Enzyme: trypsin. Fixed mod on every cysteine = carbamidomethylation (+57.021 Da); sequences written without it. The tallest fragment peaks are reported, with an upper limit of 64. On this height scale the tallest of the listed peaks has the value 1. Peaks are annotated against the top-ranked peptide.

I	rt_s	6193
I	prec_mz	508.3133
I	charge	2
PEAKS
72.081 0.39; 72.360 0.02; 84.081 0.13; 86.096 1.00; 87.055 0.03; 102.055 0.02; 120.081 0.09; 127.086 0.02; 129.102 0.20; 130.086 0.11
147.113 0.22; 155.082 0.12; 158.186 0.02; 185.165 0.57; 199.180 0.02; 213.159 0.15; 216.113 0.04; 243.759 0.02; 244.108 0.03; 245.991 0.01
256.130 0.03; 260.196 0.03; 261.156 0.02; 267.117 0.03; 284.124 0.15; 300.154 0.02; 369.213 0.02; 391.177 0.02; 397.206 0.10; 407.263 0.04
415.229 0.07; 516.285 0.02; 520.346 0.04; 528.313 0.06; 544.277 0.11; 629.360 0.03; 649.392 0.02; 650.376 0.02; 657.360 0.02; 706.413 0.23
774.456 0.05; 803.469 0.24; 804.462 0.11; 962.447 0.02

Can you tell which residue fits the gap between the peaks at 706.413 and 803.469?
A gap of 97.056 fits proline (P), residue mass 97.053.

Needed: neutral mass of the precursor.
Neutral mass: 1014.612 Da; formula: (m/z − 1.00728) × 2.

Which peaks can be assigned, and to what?
147.113 is y1 +K, 260.196 is y2 +L, 407.263 is y3 +F, 520.346 is y4 +L, 649.392 is y5 +E, 706.413 is y6 +G, 803.469 is y7 +P, 213.159 is b2 +LV, 129.102 is y1-H2O, 130.086 is y1-NH3, 185.165 is a2, 127.086 is internal PG-CO, 155.082 is internal PG, 284.124 is internal PGE, 300.154 is internal GEL, 397.206 is internal PGEL, 544.277 is internal PGELF, 657.360 is internal PGELFL, 72.081 is immonium V, 84.081 is immonium K-NH3, 86.096 is immonium L/I, 102.055 is immonium E, 120.081 is immonium F

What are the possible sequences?
LVPGELFLK 0.99

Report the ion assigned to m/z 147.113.
Peak at m/z 147.113, assigned y1: the last residue (K), charge 1+.

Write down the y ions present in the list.
y1, y2, y3, y4, y5, y6 and y7.